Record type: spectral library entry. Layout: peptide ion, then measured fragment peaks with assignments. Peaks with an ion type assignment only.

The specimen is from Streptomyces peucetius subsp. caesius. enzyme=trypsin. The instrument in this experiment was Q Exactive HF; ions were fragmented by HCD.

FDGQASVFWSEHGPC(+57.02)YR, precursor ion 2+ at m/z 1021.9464
1595.692(32) [y13]
1524.676(47) [y12]
1438.640(24) [y11 isotope]
1437.626(24) [y11]
1338.569(100) [y10]
1191.503(78) [y9]
1005.421(66) [y8]
918.393(25) [y7]
789.346(59) [y6]
687.302(14) [b7-H2O]
652.286(82) [y5]
595.262(26) [y4]
448.179(14) [b4]
372.150(17) [int(DGQA)]
320.124(11) [b3]
301.115(21) [int(DGQ)]
263.103(38) [b2]
175.119(70) [y1]
Confidence in the match: high, 99%

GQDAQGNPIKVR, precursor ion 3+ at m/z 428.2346
783.483(53) [y7]
766.455(12) [y7-NH3]
726.456(13) [y6]
612.419(100) [y5]
549.303(12) [y10++]
515.366(16) [y4]
491.793(9) [y9++]
447.763(39) [y8-NH3++]
402.282(36) [y3]
392.246(15) [y7++]
315.130(9) [int(QDA)]
306.713(35) [y5++]
301.114(9) [b3]
300.130(10) [int(QGN)]
284.087(12) [b3-NH3]
274.188(27) [y2]
200.103(11) [int(AQ)]
187.071(23) [int(DA)]
186.087(51) [b2]
175.119(83) [y1]
172.071(10) [int(GN)]
169.061(59) [b2-NH3]
159.077(33) [int(DA-CO)]
158.092(19) [a2]
112.087(11) [R-NH3 immonium]
101.071(30) [Q immonium]
Confidence in the match: high, 99%

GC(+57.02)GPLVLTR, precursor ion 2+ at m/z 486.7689
755.479(84) [y7]
698.458(40) [y6]
601.404(20) [y5]
389.251(50) [y3]
349.733(19) [y6++]
276.166(19) [y2]
268.165(13) [int(GPL)]
218.059(31) [b2]
190.065(18) [a2]
175.119(52) [y1]
158.093(10) [y1-NH3]
112.087(8) [R-NH3 immonium]
86.097(84) [L/I immonium]
74.061(14) [T immonium]
72.081(49) [V immonium]
70.066(100) [P immonium]
Confidence in the match: high, 99%

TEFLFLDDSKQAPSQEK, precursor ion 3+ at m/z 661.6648
1345.668(16) [y12]
1232.584(18) [y11]
1117.556(9) [y10]
1002.527(10) [y9]
915.506(13) [y8]
803.415(9) [y14++]
787.405(9) [y7]
770.378(19) [y7-NH3]
746.868(24) [b13++]
673.338(15) [y12++]
659.340(29) [y6]
616.795(7) [y11++]
588.299(63) [y5]
559.276(7) [y10++]
491.245(8) [b4]
442.194(7) [int(PSQE)]
408.232(16) [int(FLF)]
404.223(7) [y3]
378.167(25) [b3]
376.187(10) [int(FLD)]
360.157(10) [b3-H2O]
276.158(8) [y2]
261.160(56) [int(FL)]
258.148(9) [y2-H2O]
233.165(73) [int(FL-CO)]
231.097(100) [b2]
229.119(9) [int(LD)]
213.089(8) [b2-H2O]
203.103(95) [a2]
201.124(15) [int(LD-CO)]
185.093(17) [int(PS)]
169.098(7) [int(AP)]
147.113(13) [y1]
141.103(7) [int(AP-CO)]
Confidence in the match: high, 99%